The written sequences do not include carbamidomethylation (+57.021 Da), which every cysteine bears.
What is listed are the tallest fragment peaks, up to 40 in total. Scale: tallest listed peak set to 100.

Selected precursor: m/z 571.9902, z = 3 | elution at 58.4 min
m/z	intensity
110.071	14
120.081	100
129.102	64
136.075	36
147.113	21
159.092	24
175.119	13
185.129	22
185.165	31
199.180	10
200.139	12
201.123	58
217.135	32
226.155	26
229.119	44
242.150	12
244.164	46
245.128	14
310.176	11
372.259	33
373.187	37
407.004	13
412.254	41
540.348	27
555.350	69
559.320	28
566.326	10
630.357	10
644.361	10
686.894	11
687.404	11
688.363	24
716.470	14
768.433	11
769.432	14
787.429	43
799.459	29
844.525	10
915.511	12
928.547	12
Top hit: KLVDVPFQVEFPAPK [99%]
Formula: C83H128N18O21 | Theoretical neutral mass: 1712.9501 Da | Error: -0.8 ppm | Intensity explained: 65% | Bond coverage: 8 of 14 | Protein match: Amyloid beta precursor protein binding family B member 1 (APBB1, O00213) | Neutral mass: 1712.949 Da
What each peak is: immonium F at 120.081; y1-H2O at 129.102; y1 at 147.113; internal VE-CO at 201.123; internal PF-CO at 217.135; y2-H2O at 226.155; internal VE at 229.119; y2 at 244.164; internal PF at 245.128; internal PFQ at 373.187; y4 at 412.254; b5 at 555.350; y5 at 559.320; y6 at 688.363; y7-H2O at 769.432; y7 at 787.429; b7 at 799.459

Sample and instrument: The sample under study is from Homo sapiens. MS2 fragmentation method: HCD.